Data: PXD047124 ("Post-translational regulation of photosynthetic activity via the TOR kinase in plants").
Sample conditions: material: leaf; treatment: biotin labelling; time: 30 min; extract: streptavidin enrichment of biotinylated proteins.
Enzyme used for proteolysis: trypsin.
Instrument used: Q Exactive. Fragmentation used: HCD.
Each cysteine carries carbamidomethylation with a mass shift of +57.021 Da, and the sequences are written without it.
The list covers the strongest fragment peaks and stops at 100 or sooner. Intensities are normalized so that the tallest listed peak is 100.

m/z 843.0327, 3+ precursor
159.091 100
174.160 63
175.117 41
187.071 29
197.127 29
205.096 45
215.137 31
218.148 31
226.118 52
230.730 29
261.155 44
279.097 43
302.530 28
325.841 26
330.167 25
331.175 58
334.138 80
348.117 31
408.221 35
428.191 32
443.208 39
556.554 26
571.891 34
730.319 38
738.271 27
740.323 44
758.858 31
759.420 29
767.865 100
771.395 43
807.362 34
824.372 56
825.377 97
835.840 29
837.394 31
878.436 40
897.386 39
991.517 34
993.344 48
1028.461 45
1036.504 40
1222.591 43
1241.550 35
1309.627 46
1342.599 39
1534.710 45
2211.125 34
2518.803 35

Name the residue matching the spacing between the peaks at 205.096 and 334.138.
The distance between the peaks is 129.042, which fits the residue mass of glutamate (E), 129.043.

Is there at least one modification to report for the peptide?
Negative.

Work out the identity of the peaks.
m/z 261.155: y2 +NK
m/z 408.221: y3 +F
m/z 759.420: y6 +THI
m/z 1036.504: y8 +NY
m/z 1222.591: y10 +AD
m/z 1309.627: y11 +S
m/z 1534.710: y13 +PQ
m/z 767.865: y13^2+
m/z 825.377: y14^2+ +D
m/z 205.096: b2 +FG
m/z 334.138: b3 +E
m/z 993.344: b8
m/z 758.858: y13-18^2+
m/z 159.091: immonium W

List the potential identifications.
FGEWDENDPQSADNYTHIFNK [near certain, 99%]